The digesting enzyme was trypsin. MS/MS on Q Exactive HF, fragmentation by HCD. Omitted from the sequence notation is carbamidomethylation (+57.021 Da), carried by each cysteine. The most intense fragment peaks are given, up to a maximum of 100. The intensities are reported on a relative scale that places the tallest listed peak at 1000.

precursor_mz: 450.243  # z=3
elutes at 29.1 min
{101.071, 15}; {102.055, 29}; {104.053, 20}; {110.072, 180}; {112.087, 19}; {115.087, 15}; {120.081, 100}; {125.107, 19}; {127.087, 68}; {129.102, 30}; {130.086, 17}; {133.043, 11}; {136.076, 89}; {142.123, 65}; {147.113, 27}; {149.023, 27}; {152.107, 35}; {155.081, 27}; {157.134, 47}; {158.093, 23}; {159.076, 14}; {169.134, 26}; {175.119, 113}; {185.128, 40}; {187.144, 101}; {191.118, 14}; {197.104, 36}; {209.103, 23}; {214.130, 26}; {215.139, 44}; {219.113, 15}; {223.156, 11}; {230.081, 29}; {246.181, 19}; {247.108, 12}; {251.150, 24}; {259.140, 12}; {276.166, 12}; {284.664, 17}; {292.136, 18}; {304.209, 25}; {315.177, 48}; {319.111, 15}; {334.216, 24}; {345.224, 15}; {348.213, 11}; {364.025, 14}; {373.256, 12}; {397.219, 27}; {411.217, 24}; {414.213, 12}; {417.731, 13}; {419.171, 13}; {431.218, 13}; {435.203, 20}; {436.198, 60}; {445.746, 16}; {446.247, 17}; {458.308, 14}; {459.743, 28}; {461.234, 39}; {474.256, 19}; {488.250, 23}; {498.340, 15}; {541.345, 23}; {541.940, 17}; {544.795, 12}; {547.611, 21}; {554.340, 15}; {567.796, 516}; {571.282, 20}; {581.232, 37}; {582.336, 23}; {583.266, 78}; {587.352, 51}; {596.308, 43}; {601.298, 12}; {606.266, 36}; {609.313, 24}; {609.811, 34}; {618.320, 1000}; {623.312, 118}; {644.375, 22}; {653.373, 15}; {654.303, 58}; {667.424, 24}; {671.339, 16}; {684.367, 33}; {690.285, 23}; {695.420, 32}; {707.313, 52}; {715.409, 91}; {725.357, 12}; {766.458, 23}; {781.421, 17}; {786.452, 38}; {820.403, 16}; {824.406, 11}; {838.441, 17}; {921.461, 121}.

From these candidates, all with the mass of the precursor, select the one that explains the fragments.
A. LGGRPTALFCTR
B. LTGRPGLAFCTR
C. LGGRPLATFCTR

Candidate B. b and y ion matches: 9 for A, 16 for B and 7 for C.

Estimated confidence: 99%
Ion assignments: immonium R-NH3 112.087, immonium F 120.081, immonium C(cam) 133.043, int(LA-CO) 157.134, y1-NH3 158.093, int(TG) 159.076, y1 175.119, int(LA) 185.128, a2 187.144, int(AF-CO) 191.118, int(GR) 214.130, b2 215.139, int(AF) 219.113, y2-NH3 259.140, y2 276.166, y4²⁺ 292.136, int(TGR) 315.177, b7²⁺ 348.213, y3-NH3 419.171, y3 436.198, y8²⁺ 461.234, a6 554.340, y10²⁺ 567.796, b6 582.336, y4 583.266, y11-H2O²⁺ 609.313, y11-NH3²⁺ 609.811, y11²⁺ 618.320, y5 654.303, a7 667.424, b7 695.420, b8 766.458, y7 824.406, y8 921.461
Likely co-fragmented peptide: GPGREVELHLTGNMER/4 at m/z 449.48, with b2 155.081, y3 435.203, y5 606.266, y6 707.313, b7 725.357, y7 820.403, b8 838.441